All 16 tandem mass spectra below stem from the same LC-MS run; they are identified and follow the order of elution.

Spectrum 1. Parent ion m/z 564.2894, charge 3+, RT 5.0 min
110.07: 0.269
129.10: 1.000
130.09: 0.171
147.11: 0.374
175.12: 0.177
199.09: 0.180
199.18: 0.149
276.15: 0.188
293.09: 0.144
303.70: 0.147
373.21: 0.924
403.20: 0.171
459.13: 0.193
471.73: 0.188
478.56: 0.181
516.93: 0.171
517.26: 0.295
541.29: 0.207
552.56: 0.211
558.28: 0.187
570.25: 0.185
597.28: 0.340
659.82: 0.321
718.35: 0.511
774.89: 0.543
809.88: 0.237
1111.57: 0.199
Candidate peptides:
1. AAIK[+114.0429]NHPDKGGDPEK | 98%
What each peak is: imm. H at 110.07 | y1-H2O at 129.10 | y1-NH3 at 130.09 | y1 at 147.11 | y2 at 276.15 | y3 at 373.21 | y9^2 at 471.73 | y13^3 at 516.93 | y13^3 iso1 at 517.26 | parent-H2O^3 at 558.28 | int PDKGGD at 570.25 | y11^2 at 597.28 | b12^2 at 659.82 | y12^2 at 718.35 | y13^2 at 774.89

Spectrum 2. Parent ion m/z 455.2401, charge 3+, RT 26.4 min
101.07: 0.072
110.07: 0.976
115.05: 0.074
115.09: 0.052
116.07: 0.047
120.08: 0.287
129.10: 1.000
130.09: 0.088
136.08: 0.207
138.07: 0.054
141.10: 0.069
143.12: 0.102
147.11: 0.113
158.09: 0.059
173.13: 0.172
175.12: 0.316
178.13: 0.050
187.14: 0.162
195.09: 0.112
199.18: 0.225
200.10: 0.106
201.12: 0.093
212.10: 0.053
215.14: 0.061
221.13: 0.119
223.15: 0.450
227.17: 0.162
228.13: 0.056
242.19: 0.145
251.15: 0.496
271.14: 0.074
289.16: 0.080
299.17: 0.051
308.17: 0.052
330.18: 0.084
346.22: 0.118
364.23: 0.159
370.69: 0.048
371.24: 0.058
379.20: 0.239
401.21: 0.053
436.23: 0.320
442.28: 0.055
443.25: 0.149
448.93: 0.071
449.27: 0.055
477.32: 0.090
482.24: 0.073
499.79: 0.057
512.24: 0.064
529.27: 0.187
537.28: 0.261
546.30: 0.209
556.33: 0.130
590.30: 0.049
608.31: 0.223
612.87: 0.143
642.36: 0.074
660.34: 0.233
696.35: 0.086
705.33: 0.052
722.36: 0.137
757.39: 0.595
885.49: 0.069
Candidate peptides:
1. SK[+114.0429]AQINATFNR | 99%
What each peak is: imm. Q at 101.07 | imm. F at 120.08 | y1-NH3 at 158.09 | y1 at 175.12 | y2 at 289.16 | int INA at 299.17 | b2 at 330.18 | b3 at 401.21 | y3 at 436.23 | b4-NH3 at 512.24 | b4 at 529.27 | y4 at 537.28 | y5-H2O at 590.30 | y5 at 608.31 | b5 at 642.36 | y6-NH3 at 705.33 | y6 at 722.36
Likely co-fragmented peptide: HLILKPNGSNLR [z=3] - b2 at 251.15 | b3 at 364.23 | b4 at 477.32 | y5 at 546.30 | y6 at 660.34 | y7 at 757.39 | y8 at 885.49

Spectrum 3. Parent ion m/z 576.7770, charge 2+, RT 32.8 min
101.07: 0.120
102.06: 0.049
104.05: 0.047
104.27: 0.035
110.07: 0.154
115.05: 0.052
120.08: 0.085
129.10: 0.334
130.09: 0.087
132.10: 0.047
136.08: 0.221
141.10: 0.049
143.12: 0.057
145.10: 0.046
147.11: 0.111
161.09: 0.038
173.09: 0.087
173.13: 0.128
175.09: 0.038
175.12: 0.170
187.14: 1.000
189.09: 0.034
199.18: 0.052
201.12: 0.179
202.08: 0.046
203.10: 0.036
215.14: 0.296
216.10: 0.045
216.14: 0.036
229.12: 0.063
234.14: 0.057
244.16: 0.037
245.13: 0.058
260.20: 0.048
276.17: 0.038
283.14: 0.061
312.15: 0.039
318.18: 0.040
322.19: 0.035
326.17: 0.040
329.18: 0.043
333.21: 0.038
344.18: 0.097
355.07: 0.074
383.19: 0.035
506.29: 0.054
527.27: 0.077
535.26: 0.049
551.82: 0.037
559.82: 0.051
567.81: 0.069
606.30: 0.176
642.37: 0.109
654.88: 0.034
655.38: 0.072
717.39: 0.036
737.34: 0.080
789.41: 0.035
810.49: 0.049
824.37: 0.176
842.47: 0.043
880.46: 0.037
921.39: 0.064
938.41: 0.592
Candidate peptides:
1. TINSMAQMTR | 99%
What each peak is: imm. Q at 101.07 | imm. M at 104.05 | y1 at 175.12 | a2 at 187.14 | int NS at 202.08 | b2 at 215.14 | y2 at 276.17 | b3-NH3 at 312.15 | b3 at 329.18 | y4 at 535.26 | y5 at 606.30 | y6 at 737.34 | y7 at 824.37 | y8-NH3 at 921.39 | y8 at 938.41

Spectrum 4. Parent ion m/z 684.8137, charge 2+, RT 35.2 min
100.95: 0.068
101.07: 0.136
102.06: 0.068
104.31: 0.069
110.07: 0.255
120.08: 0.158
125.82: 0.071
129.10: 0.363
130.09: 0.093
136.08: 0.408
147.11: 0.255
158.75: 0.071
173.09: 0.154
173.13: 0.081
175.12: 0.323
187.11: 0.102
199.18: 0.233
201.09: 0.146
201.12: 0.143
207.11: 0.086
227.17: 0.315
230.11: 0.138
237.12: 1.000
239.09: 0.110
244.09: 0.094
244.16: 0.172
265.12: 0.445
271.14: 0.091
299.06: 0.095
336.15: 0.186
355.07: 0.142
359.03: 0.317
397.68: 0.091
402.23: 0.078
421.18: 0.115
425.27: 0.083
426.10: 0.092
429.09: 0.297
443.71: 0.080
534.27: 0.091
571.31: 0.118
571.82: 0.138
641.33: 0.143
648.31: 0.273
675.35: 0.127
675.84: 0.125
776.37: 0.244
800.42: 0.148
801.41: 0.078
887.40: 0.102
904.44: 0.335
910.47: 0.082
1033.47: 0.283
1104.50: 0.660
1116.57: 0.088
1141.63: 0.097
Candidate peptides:
1. TYAEQQNLMDR | 99%
What each peak is: imm. Q at 101.07 | imm. E at 102.06 | imm. Y at 136.08 | int AE-CO at 173.09 | y1 at 175.12 | int AE at 201.09 | a2 at 237.12 | b2 at 265.12 | b3 at 336.15 | y3 at 421.18 | y7-H2O^2 at 443.71 | y4 at 534.27 | y5 at 648.31 | y6 at 776.37 | y7-NH3 at 887.40 | y8 at 1033.47 | y9 at 1104.50

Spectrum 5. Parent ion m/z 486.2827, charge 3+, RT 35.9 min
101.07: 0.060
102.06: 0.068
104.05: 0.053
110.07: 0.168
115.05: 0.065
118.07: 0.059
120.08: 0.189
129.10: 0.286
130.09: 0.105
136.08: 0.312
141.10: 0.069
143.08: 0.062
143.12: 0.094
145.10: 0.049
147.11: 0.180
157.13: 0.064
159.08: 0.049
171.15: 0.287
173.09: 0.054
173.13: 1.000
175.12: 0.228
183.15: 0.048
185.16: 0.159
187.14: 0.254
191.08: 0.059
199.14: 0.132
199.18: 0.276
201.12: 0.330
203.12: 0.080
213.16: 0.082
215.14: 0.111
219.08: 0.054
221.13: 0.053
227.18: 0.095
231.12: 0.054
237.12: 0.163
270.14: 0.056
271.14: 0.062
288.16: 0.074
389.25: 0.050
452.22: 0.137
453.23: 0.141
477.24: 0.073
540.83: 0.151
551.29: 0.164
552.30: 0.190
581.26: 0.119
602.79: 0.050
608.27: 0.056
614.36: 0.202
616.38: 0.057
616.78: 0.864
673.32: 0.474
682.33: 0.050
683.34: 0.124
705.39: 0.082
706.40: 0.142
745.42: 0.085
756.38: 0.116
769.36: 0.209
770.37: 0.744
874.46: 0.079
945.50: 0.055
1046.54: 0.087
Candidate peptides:
1. VVVLTAEEVQK[+114.0429]K | 90%
What each peak is: imm. Q at 101.07 | imm. E at 102.06 | y1-H2O at 129.10 | y1-NH3 at 130.09 | y1 at 147.11 | a2 at 171.15 | b2 at 199.14 | y2 at 389.25 | y4 at 616.38 | y5 at 745.42 | y6 at 874.46 | y7 at 945.50 | y8 at 1046.54

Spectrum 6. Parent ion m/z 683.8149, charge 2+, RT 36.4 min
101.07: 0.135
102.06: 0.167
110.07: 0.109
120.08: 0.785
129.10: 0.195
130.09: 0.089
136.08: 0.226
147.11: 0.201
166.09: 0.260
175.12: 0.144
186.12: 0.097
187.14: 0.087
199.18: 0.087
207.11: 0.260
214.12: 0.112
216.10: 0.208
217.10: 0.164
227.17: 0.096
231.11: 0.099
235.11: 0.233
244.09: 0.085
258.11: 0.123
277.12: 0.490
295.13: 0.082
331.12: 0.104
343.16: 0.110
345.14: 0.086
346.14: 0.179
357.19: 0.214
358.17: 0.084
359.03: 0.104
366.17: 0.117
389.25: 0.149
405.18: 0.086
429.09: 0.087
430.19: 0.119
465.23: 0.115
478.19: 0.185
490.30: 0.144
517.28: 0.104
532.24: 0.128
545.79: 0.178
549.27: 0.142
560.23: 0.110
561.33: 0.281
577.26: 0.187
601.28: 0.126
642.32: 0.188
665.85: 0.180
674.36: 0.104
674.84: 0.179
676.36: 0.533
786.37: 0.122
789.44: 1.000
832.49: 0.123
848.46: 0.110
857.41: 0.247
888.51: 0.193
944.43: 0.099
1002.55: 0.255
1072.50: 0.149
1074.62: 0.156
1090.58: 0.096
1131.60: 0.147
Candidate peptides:
1. NK[+114.0429]GDIGSASQEF | 99%
What each peak is: imm. Q at 101.07 | imm. E at 102.06 | imm. F at 120.08 | y1 at 166.09 | int GSA at 216.10 | y2-H2O at 277.12 | y2 at 295.13 | int GDIG at 343.16 | int SQE at 345.14 | b2 at 357.19 | y3-H2O at 405.18 | b11^2 at 601.28 | b5 at 642.32 | b7 at 786.37 | b8 at 857.41 | b9 at 944.43 | b10 at 1072.50

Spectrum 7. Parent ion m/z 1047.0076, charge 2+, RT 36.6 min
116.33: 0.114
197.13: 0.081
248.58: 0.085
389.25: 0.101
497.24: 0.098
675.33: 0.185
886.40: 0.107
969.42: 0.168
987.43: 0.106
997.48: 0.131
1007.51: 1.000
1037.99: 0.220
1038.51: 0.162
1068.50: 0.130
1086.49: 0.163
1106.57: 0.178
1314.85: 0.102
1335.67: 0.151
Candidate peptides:
1. VPNDASSSGATVPSGFTEK[+114.0429]K | 90%
What each peak is: b2 at 197.13 | y2 at 389.25 | b5 at 497.24 | b10 at 886.40 | b11-H2O at 969.42 | b11 at 987.43 | y19^2 at 997.48 | y8 at 1007.51 | parent-H2O^2 at 1037.99 | parent-NH3^2 at 1038.51 | b12-H2O at 1068.50 | b12 at 1086.49 | y9 at 1106.57 | y12 at 1335.67

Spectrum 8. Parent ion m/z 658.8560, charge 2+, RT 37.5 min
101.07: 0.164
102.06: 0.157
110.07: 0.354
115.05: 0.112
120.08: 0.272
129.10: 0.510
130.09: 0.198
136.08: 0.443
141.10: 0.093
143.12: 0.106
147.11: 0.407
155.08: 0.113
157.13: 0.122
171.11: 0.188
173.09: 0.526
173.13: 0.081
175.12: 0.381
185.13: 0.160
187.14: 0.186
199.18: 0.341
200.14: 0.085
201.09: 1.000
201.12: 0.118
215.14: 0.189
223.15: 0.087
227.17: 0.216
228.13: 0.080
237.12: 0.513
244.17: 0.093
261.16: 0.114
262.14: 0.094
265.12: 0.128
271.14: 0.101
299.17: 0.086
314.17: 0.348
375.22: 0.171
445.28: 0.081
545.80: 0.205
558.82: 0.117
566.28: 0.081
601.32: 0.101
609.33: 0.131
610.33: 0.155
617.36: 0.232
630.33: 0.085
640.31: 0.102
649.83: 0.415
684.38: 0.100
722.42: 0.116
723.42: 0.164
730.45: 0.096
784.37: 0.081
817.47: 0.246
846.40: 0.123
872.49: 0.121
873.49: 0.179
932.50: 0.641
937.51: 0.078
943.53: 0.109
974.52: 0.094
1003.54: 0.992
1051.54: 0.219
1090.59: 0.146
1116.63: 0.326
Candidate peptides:
1. AEIADSIK[+114.0429]LDK | 99%
What each peak is: imm. E at 102.06 | y1-H2O at 129.10 | y1-NH3 at 130.09 | y1 at 147.11 | a2 at 173.09 | b2 at 201.09 | y2 at 262.14 | b3 at 314.17 | y3 at 375.22 | y9^2 at 558.82 | y4 at 617.36 | y5 at 730.45 | y6 at 817.47 | y7 at 932.50 | y8 at 1003.54 | y9 at 1116.63

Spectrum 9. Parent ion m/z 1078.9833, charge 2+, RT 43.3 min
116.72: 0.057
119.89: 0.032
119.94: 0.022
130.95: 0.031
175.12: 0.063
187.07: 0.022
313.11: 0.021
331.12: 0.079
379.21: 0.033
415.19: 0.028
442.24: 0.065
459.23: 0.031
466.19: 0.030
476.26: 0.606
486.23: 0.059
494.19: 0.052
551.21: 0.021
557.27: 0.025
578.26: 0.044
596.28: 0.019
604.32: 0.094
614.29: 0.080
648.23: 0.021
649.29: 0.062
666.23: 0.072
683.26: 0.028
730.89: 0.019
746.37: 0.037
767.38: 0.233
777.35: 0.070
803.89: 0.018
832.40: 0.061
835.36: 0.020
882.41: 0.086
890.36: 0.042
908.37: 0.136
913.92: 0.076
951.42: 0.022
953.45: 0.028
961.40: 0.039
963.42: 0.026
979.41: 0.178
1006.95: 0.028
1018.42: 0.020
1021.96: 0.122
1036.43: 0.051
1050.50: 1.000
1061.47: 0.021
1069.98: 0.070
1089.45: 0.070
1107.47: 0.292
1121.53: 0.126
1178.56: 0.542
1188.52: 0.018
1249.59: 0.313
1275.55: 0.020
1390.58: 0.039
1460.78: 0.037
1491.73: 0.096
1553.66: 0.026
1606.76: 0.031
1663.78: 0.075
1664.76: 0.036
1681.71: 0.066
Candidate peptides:
1. SGGEYGDK[+114.0429]AGAPADYQPGFR | 99%
What each peak is: y1 at 175.12 | int GE at 187.07 | b4-H2O at 313.11 | b4 at 331.12 | y3 at 379.21 | int GDK[+114.0429] at 415.19 | int K[+114.0429]AGA at 442.24 | y4-NH3 at 459.23 | a5 at 466.19 | y4 at 476.26 | int GDK[+114.0429]A at 486.23 | b5 at 494.19 | b6 at 551.21 | int YGDK[+114.0429] at 578.26 | y5 at 604.32 | b7-H2O at 648.23 | b7 at 666.23 | y13^2 at 746.37 | y6 at 767.38 | y14^2 at 803.89 | y15^2 at 832.40 | y7 at 882.41 | b8-H2O at 890.36 | b8 at 908.37 | y16^2 at 913.92 | a9 at 951.42 | y8 at 953.45 | b9-H2O at 961.40 | b9 at 979.41 | y18^2 at 1006.95 | b10-H2O at 1018.42 | b10 at 1036.43 | y9 at 1050.50 | parent-H2O^2 at 1069.98 | b11-H2O at 1089.45 | b11 at 1107.47 | y10 at 1121.53 | y11 at 1178.56 | y12 at 1249.59 | b13 at 1275.55 | b14 at 1390.58 | y13 at 1491.73 | b15 at 1553.66 | y14 at 1606.76 | y15 at 1663.78 | b16 at 1681.71

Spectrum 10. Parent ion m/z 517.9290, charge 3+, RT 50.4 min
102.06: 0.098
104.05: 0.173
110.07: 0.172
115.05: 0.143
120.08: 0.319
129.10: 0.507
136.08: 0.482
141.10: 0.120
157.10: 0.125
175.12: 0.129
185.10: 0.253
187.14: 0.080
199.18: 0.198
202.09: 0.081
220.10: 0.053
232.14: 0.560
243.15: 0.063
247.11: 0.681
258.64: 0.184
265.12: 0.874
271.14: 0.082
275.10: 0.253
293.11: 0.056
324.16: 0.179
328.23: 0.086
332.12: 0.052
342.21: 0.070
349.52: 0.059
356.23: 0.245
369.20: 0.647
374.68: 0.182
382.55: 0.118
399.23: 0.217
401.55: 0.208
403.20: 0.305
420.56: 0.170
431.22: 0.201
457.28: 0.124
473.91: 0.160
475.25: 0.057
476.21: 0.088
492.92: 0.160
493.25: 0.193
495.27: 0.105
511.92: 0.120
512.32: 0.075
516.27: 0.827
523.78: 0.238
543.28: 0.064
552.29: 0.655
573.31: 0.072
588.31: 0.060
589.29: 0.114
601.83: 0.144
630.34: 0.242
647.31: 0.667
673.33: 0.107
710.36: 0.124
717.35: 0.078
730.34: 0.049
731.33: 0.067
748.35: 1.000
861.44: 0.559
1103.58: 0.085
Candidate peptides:
1. EYGVK[+114.0429]LTMFHGR | 99%
What each peak is: a1 at 102.06 | imm. M at 104.05 | imm. H at 110.07 | imm. F at 120.08 | int GV-CO at 129.10 | imm. Y at 136.08 | int GV at 157.10 | y1 at 175.12 | y3^2 at 185.10 | y2 at 232.14 | y4^2 at 258.64 | a2 at 265.12 | b2-H2O at 275.10 | b2 at 293.11 | y5^2 at 324.16 | int K[+114.0429]L-CO at 328.23 | b3-H2O at 332.12 | int VK[+114.0429] at 342.21 | int K[+114.0429]L at 356.23 | y3 at 369.20 | y6^2 at 374.68 | int GVK[+114.0429] at 399.23 | y9^3 at 401.55 | y10^3 at 420.56 | y7^2 at 431.22 | int K[+114.0429]LT at 457.28 | parent-H2O^3 at 511.92 | int GVK[+114.0429]L at 512.32 | y4 at 516.27 | y8-H2O^2 at 543.28 | y8^2 at 552.29 | int K[+114.0429]LTM at 588.31 | y9^2 at 601.83 | y10^2 at 630.34 | y5 at 647.31 | b5-H2O at 673.33 | y6-H2O at 730.34 | y6-NH3 at 731.33 | y6 at 748.35 | y7 at 861.44 | y8 at 1103.58

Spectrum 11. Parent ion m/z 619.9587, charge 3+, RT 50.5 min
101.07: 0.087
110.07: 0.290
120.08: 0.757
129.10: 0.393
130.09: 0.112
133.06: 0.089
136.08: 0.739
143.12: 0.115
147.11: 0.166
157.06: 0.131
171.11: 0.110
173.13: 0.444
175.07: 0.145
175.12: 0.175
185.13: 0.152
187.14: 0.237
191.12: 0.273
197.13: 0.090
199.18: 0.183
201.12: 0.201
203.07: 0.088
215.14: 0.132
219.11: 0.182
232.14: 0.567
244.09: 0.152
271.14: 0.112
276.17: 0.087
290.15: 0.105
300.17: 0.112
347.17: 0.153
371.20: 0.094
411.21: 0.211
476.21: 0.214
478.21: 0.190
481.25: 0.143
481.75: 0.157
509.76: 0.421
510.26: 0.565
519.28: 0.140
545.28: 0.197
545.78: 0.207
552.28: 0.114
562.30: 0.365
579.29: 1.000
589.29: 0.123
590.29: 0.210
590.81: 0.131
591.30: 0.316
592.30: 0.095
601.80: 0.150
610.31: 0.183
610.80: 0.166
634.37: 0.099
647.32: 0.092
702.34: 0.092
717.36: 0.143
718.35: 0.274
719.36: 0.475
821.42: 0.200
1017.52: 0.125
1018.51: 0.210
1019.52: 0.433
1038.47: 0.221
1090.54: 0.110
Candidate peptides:
1. SDDQVESYIK[+114.0429]PSYGR | 90%
What each peak is: imm. Q at 101.07 | imm. Y at 136.08 | a2 at 175.07 | y1 at 175.12 | b2 at 203.07 | y2 at 232.14 | y5^2 at 290.15 | y6^2 at 411.21 | y5 at 579.29 | int K[+114.0429]PSY at 590.29 | y6 at 821.42

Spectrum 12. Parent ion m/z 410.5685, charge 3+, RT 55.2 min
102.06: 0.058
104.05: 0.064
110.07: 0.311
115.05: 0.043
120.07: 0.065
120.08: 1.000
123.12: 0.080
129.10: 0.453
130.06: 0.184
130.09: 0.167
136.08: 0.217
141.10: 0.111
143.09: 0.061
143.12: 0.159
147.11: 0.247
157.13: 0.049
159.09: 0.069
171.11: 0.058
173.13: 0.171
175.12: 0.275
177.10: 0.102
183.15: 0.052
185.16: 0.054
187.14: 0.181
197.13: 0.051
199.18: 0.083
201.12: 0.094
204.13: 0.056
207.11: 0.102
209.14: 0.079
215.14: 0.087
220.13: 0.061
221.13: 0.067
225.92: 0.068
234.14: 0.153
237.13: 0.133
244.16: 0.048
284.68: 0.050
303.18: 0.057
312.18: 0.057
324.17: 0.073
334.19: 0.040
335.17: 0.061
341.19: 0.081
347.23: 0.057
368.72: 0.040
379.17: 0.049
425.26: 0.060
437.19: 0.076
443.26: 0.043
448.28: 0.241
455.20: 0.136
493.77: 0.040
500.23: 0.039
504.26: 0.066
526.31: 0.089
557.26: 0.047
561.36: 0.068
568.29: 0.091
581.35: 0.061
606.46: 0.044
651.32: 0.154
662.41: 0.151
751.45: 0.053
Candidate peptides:
1. HVSMITITLSK | 99%
What each peak is: imm. M at 104.05 | imm. H at 110.07 | y1-H2O at 129.10 | y1-NH3 at 130.09 | y1 at 147.11 | a2 at 209.14 | y2 at 234.14 | b2 at 237.13 | b3 at 324.17 | b6^2 at 335.17 | y3 at 347.23 | b4-H2O at 437.19 | y4 at 448.28 | b4 at 455.20 | y5 at 561.36 | b5 at 568.29 | b6-H2O at 651.32 | y6 at 662.41

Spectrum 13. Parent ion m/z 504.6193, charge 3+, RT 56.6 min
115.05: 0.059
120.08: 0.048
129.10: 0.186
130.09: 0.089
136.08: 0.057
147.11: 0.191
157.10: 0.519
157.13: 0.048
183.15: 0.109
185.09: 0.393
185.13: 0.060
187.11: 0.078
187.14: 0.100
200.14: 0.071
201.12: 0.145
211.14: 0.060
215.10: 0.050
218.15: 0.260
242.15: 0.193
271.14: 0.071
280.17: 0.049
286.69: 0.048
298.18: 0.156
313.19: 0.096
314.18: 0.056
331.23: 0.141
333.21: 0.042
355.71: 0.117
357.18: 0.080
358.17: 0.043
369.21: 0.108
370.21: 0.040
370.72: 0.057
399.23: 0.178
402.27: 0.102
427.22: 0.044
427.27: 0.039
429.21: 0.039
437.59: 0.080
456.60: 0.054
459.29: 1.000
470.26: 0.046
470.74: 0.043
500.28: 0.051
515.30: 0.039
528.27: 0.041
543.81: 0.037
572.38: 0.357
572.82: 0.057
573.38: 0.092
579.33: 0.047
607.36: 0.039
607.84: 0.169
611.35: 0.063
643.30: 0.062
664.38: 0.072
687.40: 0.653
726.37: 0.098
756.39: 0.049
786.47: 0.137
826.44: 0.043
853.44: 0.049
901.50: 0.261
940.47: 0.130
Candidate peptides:
1. SPIAK[+114.0429]DVDIGALAK | 99%
What each peak is: y1-H2O at 129.10 | y1-NH3 at 130.09 | y1 at 147.11 | a2 at 157.10 | int IA-CO at 157.13 | int PI-CO at 183.15 | b2 at 185.09 | int IA at 185.13 | int DV-CO at 187.11 | y2-H2O at 200.14 | y2-NH3 at 201.12 | int PI at 211.14 | int DV at 215.10 | y2 at 218.15 | int IGA at 242.15 | b3-H2O at 280.17 | y6^2 at 286.69 | b3 at 298.18 | int GALA at 313.19 | int AK[+114.0429] at 314.18 | y3 at 331.23 | int DIGA at 357.18 | int K[+114.0429]D at 358.17 | b4 at 369.21 | y4 at 402.27 | int IAK[+114.0429] at 427.27 | int AK[+114.0429]D at 429.21 | y5 at 459.29 | b8^2 at 470.74 | int AK[+114.0429]DV at 528.27 | y11^2 at 607.84 | b5 at 611.35 | y12^2 at 664.38 | y7 at 687.40 | b6 at 726.37 | y8 at 786.47 | y9 at 901.50 | b8 at 940.47

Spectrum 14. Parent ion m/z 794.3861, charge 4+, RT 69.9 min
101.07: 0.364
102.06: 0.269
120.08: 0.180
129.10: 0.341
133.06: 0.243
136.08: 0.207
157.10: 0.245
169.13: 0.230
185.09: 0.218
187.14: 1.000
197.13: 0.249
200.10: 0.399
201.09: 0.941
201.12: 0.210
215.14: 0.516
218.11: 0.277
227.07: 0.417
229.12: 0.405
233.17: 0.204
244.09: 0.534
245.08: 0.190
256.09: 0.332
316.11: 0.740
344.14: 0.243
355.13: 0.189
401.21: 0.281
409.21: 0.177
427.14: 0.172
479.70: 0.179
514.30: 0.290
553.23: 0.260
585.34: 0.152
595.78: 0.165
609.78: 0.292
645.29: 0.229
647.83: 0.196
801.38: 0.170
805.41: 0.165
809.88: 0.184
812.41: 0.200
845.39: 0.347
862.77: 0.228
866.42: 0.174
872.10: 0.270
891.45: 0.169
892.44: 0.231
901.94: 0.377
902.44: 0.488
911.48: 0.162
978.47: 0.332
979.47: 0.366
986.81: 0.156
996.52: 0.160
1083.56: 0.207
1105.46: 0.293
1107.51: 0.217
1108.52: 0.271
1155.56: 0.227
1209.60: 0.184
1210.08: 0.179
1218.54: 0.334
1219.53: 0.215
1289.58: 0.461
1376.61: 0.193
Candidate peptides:
1. SPYQEHTDFLASK[+114.0429]ALSTSKPDPVVEDQA | 90%
What each peak is: imm. Q at 101.07 | imm. E at 102.06 | imm. F at 120.08 | imm. Y at 136.08 | a2 at 157.10 | b2 at 185.09 | y2-H2O at 200.10 | y2-NH3 at 201.09 | y2 at 218.11 | y3-NH3 at 316.11 | int VED at 344.14 | int ASK[+114.0429] at 401.21 | int PDPV at 409.21 | b8^2 at 479.70 | int LASK[+114.0429] at 514.30 | b9^2 at 553.23 | b10^2 at 609.78 | b11^2 at 645.29 | b13^2 at 809.88 | b14^2 at 845.39 | b23^3 at 872.10 | y16-NH3^2 at 891.45 | b15^2 at 901.94 | b15^2 iso1 at 902.44 | b9 at 1105.46 | b21^2 at 1209.60 | b10 at 1218.54 | b11 at 1289.58 | b12 at 1376.61

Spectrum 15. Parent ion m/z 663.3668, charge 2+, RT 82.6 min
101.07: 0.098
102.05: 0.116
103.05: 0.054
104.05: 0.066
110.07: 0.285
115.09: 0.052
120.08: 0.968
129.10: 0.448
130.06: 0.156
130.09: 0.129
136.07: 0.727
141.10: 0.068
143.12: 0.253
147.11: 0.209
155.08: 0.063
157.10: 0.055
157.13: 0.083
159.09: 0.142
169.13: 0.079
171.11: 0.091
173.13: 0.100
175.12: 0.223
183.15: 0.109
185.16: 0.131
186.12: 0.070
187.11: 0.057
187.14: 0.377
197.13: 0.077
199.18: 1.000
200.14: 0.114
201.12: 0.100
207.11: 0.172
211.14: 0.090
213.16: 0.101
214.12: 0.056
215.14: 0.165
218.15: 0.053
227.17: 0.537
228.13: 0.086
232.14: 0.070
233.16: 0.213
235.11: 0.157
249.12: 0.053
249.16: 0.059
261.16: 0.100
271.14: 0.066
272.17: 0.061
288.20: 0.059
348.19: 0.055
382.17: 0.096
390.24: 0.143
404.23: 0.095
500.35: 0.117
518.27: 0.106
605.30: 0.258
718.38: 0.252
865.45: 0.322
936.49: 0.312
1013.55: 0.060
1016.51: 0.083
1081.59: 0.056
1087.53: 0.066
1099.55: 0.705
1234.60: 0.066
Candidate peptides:
1. IIYAFISNWAK | 99%
What each peak is: imm. F at 120.08 | y1-H2O at 129.10 | y1-NH3 at 130.09 | imm. Y at 136.07 | y1 at 147.11 | imm. W at 159.09 | a2 at 199.18 | y2-H2O at 200.14 | y2-NH3 at 201.12 | int YA-CO at 207.11 | y2 at 218.15 | b2 at 227.17 | int FI-CO at 233.16 | int YA at 235.11 | int FI at 261.16 | int IYA at 348.19 | int YAF at 382.17 | b3 at 390.24 | y3 at 404.23 | y4 at 518.27 | y5 at 605.30 | y6 at 718.38 | y7 at 865.45 | y8 at 936.49 | y9 at 1099.55

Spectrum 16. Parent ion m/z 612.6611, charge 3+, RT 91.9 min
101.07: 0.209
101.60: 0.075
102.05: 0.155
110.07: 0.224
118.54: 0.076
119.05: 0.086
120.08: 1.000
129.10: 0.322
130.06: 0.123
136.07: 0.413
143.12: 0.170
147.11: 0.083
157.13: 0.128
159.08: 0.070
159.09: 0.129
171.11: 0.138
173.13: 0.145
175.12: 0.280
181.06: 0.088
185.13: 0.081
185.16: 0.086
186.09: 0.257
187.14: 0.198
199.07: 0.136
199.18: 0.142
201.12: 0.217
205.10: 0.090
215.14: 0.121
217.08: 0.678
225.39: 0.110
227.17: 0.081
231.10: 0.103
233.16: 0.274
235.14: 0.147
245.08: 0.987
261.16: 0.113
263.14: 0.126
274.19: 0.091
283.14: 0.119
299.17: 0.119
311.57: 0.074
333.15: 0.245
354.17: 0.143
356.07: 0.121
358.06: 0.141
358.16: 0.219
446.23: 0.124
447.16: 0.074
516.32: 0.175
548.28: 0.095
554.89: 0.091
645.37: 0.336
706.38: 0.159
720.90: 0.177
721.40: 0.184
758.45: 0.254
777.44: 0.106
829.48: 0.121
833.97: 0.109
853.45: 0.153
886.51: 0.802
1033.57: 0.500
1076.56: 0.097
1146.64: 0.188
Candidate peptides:
1. DELFGQLFGALEK[+114.0429]VR | 99%
What each peak is: imm. Q at 101.07 | imm. E at 102.05 | imm. F at 120.08 | int AL-CO at 157.13 | y1 at 175.12 | int AL at 185.13 | int GQ at 186.09 | int FG at 205.10 | a2 at 217.08 | int LF-CO at 233.16 | b2 at 245.08 | int LF at 261.16 | y2 at 274.19 | int GQL at 299.17 | int FGQ at 333.15 | b3 at 358.16 | int LFGQ at 446.23 | y3 at 516.32 | y4 at 645.37 | y5 at 758.45 | y6 at 829.48 | y7 at 886.51 | y8 at 1033.57 | y9 at 1146.64

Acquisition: Sample from Arabidopsis thaliana. Arabidopsis seedlings carrying inducible VND7-VP16-GR, vector control, and seiv6 or seiv9 suppressor mutants were treated with dexamethasone or DMSO for 6 h. Ubiquitinated peptides were enriched and profiled to see how VND7 induction changes ubiquitination and how seiv mutations disturb it. Sample details: material: seedling; treatment: dexamethasone (DEX); dose: 10 uM; time: 6 h; medium: Murashige and Skoog medium; extract: ubiquitin remnant (K-ε-GG) peptide immunoprecipitation. Digest: trypsin. Acquisition: HCD on Q Exactive Plus.